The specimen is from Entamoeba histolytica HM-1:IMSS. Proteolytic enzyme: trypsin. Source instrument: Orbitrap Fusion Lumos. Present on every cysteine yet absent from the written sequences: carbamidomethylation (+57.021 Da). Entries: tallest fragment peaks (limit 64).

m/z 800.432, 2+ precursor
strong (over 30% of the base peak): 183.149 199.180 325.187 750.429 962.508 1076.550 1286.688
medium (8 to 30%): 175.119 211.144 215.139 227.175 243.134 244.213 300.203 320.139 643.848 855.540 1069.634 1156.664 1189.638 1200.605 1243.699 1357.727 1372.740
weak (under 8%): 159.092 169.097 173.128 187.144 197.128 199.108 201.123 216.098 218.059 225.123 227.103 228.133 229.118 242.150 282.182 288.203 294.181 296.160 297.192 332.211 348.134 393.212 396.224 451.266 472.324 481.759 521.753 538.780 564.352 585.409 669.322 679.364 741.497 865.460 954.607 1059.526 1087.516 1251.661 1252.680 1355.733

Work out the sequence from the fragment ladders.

The precursor sits at m/z 800.432 with charge 2+, so the neutral mass is 1598.849 Da.

The y series goes from the C-terminus, and its starting value is water plus a proton (19.018):
y1 175.119: +156.101 = R
y2 288.203: +113.084 = L/I
y3 451.266: +163.063 = Y
y4 564.352: +113.086 = L/I
y5 750.429: +186.077 = W
y6 865.460: +115.031 = D
y7 962.508: +97.048 = P
y8 1076.550: +114.042 = N
y9 1189.638: +113.088 = L/I
y10 1286.688: +97.050 = P
y11 1357.727: +71.039 = A
Subtracting the last y ion from MH+: 242.13 = perhaps E + L/I, or K + N (order unknown)

The steps fix (242.13 Da)APLNPDWLYLR, where a mass stands for residues that they leave open. Each L may be isoleucine.

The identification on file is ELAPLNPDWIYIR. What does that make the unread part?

The gap of 242.13 is EL, calculated 242.127.
Calculated mass 1598.846 Da; observed 1598.849 Da.

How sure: very strong
Peaks accounted for: 175.119 = y1 +R | 288.203 = y2 +I | 451.266 = y3 +Y | 564.352 = y4 +I | 750.429 = y5 +W | 865.460 = y6 +D | 962.508 = y7 +P | 481.759 = y7²⁺ | 1076.550 = y8 +N | 538.780 = y8²⁺ | 1189.638 = y9 +L | 1286.688 = y10 +P | 643.848 = y10²⁺ | 1357.727 = y11 +A | 679.364 = y11²⁺ | 243.134 = b2 +EL | 1059.526 = y8-NH3 | 225.123 = b2-H2O | 296.160 = b3-H2O | 393.212 = b4-H2O | 215.139 = a2 | 169.097 = int. AP | 183.149 = int. PL-CO | 211.144 = int. PL | 228.133 = int. LN | 282.182 = int. LAP | 325.187 = int. PLN | 396.224 = int. APLN | 159.092 = immonium W